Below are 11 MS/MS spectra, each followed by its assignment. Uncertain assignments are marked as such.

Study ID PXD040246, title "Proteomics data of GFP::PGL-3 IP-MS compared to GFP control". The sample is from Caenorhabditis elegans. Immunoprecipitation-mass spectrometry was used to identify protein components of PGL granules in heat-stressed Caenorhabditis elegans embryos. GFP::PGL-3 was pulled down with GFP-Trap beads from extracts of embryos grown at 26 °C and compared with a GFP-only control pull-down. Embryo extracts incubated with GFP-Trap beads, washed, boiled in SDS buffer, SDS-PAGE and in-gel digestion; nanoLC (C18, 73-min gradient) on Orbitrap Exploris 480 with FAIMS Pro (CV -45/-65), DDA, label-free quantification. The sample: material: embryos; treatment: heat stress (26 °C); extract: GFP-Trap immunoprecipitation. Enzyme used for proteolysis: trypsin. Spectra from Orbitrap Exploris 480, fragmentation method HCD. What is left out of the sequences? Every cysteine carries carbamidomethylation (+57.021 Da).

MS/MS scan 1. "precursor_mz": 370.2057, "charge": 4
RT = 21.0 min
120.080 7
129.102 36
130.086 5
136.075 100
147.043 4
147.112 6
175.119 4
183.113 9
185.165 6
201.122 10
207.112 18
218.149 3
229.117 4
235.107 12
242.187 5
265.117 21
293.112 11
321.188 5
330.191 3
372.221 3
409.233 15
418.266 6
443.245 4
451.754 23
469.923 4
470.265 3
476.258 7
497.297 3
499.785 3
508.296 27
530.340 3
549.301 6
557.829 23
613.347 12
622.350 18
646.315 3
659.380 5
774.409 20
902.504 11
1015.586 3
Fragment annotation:
147.11: y1
530.34: y4
659.38: y5
330.19: y5(2+)
774.41: y6
902.50: y7
451.75: y7(2+)
1015.59: y8
508.30: y8(2+)
557.83: y9(2+)
372.22: y9(3+)
622.35: y10(2+)
235.11: b2
129.10: y1-18
130.09: y1-17
321.19: y5-18(2+)
443.25: y7-17(2+)
499.79: y8-17(2+)
613.35: y10-18(2+)
207.11: a2
201.12: int. EV-28
229.12: int. EV
242.19: int. LK
265.12: int. YE-28
293.11: int. YE
136.08: immonium Y
Possible sequences:
- AYEVLKDENLRK (99%)
Chemical formula: C65H108N18O21 | Calculated monoisotopic mass: 1476.7936 Da | Share of listed intensity explained: 83% | Precursor neutral mass: 1476.794 Da

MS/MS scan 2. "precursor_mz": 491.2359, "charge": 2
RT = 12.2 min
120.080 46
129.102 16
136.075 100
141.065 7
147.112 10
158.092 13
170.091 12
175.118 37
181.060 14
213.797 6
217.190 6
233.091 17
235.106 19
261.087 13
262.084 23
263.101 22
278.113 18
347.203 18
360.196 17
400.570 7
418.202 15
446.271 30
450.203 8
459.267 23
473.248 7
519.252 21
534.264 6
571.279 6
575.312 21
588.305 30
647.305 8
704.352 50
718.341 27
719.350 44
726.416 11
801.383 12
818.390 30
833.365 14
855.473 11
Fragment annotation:
175.12: y1
347.20: y3
446.27: y4
575.31: y5
704.35: y6
818.39: y7
278.11: b2
158.09: y1-17
801.38: y7-17
261.09: b2-17
136.08: immonium Y
Possible sequences:
- YNEEVATR (99%)
Chemical formula: C41H64N12O16 | Calculated monoisotopic mass: 980.4563 Da | Share of listed intensity explained: 43% | Precursor neutral mass: 980.457 Da

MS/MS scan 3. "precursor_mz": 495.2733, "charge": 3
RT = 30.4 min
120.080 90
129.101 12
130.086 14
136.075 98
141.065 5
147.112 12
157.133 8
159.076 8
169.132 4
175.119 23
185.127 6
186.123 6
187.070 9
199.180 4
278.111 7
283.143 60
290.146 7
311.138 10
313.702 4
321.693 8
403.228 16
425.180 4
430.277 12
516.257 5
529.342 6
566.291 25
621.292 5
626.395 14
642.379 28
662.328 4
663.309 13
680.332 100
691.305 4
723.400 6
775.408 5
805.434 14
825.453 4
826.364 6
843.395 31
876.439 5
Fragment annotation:
175.12: y1
430.28: y4
529.34: y5
626.40: y6
313.70: y6(2+)
516.26: b4
Possible sequences:
- KNLCVNEPVAALR (90%)
Chemical formula: C63H110N20O19S | Calculated monoisotopic mass: 1482.7977 Da | Share of listed intensity explained: 9% | Precursor neutral mass: 1482.798 Da

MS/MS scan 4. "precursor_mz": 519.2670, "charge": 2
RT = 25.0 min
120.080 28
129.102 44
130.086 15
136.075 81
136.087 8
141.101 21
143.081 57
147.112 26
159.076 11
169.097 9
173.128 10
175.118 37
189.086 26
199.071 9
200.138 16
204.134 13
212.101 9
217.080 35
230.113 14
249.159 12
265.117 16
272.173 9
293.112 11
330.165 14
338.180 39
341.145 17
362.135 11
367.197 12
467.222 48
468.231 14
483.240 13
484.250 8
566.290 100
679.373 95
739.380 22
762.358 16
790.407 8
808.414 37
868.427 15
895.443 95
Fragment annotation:
175.12: y1
338.18: y2
467.22: y3
566.29: y4
679.37: y5
808.41: y6
895.44: y7
143.08: b2
230.11: b3
790.41: y6-18
212.10: b3-18
341.15: b4-18
159.08: int. AS
189.09: int. SE-28
199.07: int. SE-18
217.08: int. SE
265.12: int. EY-28
293.11: int. EY
330.17: int. SEL
136.08: immonium Y
Possible sequences:
- AASELVEYR (99%)
Chemical formula: C45H72N12O16 | Calculated monoisotopic mass: 1036.5189 Da | Share of listed intensity explained: 70% | Precursor neutral mass: 1036.519 Da

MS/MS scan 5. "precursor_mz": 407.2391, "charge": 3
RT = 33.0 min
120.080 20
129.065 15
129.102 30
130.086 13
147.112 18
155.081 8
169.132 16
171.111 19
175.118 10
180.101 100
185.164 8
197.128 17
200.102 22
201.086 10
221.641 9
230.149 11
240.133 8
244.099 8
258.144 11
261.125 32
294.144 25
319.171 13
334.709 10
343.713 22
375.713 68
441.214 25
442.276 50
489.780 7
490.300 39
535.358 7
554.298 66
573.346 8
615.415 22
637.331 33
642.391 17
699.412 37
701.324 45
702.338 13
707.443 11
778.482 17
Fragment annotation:
147.11: y1
535.36: y4
707.44: y6
778.48: y7
489.78: y9(2+)
171.11: b2
129.10: y1-18
130.09: y1-17
120.08: immonium F
Possible sequences:
- IGAAEAATFLKK (90%)
Chemical formula: C56H94N14O16 | Calculated monoisotopic mass: 1218.6972 Da | Share of listed intensity explained: 16% | Precursor neutral mass: 1218.695 Da

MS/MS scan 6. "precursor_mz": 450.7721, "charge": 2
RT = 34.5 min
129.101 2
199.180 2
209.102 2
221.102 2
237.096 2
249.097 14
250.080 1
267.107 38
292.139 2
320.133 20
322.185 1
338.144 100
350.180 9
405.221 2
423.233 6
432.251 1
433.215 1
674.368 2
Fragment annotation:
674.37: y6
129.10: y1-18
199.18: a2
Possible sequences:
- LLEVIADK (60%)
Precursor neutral mass: 899.530 Da

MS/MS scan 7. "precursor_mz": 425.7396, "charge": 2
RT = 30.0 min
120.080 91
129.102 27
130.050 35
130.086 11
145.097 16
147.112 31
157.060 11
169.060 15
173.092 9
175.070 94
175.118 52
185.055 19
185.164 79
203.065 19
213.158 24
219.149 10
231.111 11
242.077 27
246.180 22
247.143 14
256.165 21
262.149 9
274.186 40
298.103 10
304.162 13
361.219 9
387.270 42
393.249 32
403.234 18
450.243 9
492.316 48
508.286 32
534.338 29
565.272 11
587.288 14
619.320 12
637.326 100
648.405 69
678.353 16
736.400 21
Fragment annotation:
147.11: y1
246.18: y2
393.25: y3
492.32: y4
648.41: y6
203.07: b2
129.10: y1-18
130.09: y1-17
185.06: b2-18
242.08: b3-18
175.07: a2
219.15: int. VF-28
247.14: int. VF
256.17: int. GVV
403.23: int. GVVF
120.08: immonium F
Possible sequences:
- DSGVVFVK (90%)
Chemical formula: C39H63N9O12 | Calculated monoisotopic mass: 849.4596 Da | Share of listed intensity explained: 47% | Precursor neutral mass: 849.465 Da

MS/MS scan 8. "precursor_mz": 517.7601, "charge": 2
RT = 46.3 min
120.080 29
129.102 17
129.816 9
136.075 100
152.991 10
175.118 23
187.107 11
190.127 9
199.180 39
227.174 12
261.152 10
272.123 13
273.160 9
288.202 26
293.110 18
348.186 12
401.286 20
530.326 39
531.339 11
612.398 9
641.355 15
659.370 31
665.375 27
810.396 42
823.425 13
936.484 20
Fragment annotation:
175.12: y1
288.20: y2
401.29: y3
530.33: y4
659.37: y5
641.36: y5-18
199.18: int. LL-28
227.17: int. LL
293.11: int. YE
136.08: immonium Y
Possible sequences:
- [Gln->pyro-Glu]-QTYEELLR (98%)
Chemical formula: C46H71N11O16 | Calculated monoisotopic mass: 1033.5080 Da | Share of listed intensity explained: 56% | Precursor neutral mass: 1033.506 Da

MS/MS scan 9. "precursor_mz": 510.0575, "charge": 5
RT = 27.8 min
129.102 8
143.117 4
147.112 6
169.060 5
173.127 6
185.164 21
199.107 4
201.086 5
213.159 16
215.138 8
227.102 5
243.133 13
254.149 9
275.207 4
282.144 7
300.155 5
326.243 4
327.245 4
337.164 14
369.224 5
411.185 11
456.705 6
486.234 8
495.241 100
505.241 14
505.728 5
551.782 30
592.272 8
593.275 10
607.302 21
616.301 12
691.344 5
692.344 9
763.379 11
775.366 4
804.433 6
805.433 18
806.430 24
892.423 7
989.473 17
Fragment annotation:
775.37: y7
505.24: y9(2+)
337.16: y9(3+)
173.13: a2
Possible sequences:
- LSLVHPQHIAYYDPHGGKDNER (50%)
Precursor neutral mass: 2545.251 Da

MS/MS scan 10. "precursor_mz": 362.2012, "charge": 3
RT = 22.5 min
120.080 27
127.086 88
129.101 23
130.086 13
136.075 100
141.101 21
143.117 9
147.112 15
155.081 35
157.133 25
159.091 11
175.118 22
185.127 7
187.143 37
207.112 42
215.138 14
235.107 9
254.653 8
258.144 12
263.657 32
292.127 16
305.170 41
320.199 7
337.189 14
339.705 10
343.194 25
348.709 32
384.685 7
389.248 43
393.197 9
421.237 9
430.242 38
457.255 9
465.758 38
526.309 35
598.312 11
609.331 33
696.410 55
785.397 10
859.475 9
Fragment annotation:
175.12: y1
389.25: y3
526.31: y4
263.66: y4(2+)
320.20: y5(2+)
696.41: y6
348.71: y6(2+)
859.48: y7
430.24: y7(2+)
465.76: y8(2+)
343.19: y9(3+)
155.08: b2
254.65: y4-18(2+)
339.71: y6-18(2+)
421.24: y7-18(2+)
127.09: a2
187.14: int. TI-28
207.11: int. AY-28
215.14: int. TI
235.11: int. AY
292.13: int. AYG
136.08: immonium Y
Possible sequences:
- GPAYGLHTIR (99%)
Chemical formula: C49H77N15O13 | Calculated monoisotopic mass: 1083.5825 Da | Share of listed intensity explained: 70% | Precursor neutral mass: 1083.582 Da

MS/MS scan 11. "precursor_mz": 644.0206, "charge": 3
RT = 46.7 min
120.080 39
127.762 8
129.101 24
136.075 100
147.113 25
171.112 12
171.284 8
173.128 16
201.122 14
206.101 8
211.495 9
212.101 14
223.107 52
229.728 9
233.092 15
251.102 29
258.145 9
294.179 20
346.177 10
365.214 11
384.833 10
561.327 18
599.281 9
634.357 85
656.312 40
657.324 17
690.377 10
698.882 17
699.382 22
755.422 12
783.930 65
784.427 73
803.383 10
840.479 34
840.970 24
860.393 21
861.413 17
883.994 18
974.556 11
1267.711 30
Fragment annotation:
147.11: y1
294.18: y2
365.21: y3
690.38: y6
1267.71: y11
634.36: y11(2+)
698.88: y12(2+)
755.42: y13(2+)
783.93: y14(2+)
840.48: y15(2+)
883.99: y16(2+)
251.10: b2
129.10: y1-18
233.09: b2-18
346.18: b3-18
223.11: a2
171.11: int. LG
173.13: int. SL-28
201.12: int. SL
212.10: int. PN
258.15: int. SLG
120.08: immonium F
136.08: immonium Y
699.38: y12(2+) M+1
784.43: y14(2+) M+1
Possible sequences:
- YSLGLEPNPIREPVAFK (99%)
Chemical formula: C90H140N22O25 | Calculated monoisotopic mass: 1929.0360 Da | Share of listed intensity explained: 78% | Precursor neutral mass: 1929.040 Da